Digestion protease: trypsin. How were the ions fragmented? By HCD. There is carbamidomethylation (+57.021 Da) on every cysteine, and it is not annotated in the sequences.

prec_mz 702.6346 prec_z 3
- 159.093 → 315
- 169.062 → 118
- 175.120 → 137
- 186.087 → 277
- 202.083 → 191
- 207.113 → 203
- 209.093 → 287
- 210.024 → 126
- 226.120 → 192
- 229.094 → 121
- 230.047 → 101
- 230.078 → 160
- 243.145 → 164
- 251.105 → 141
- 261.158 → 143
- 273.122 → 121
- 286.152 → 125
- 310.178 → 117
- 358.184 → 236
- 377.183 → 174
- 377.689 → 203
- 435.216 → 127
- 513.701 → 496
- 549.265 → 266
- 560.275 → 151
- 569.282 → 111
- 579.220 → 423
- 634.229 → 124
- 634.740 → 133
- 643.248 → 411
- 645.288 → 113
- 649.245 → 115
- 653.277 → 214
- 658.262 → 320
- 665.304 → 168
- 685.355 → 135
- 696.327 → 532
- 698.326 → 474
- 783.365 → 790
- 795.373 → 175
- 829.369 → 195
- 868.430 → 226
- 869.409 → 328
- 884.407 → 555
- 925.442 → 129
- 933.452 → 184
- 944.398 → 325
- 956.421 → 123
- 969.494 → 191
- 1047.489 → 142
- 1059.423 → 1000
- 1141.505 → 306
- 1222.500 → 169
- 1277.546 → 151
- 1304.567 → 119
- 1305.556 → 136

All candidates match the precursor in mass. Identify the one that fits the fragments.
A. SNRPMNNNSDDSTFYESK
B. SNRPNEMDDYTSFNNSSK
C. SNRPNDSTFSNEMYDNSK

Option B. Looking at matched b and y ions, we get 2 for A, 15 for B and 3 for C.

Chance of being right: 99%
Peak labels: 202.083 [b2], 358.184 [b3], 435.216 [y4], 549.265 [y5], 569.282 [b5], 653.277 [b11-H2O^2], 696.327 [y6], 698.326 [b6], 783.365 [y7], 829.369 [b7], 884.407 [y8], 944.398 [b8], 1047.489 [y9], 1059.423 [b9], 1222.500 [b10], 1277.546 [y11]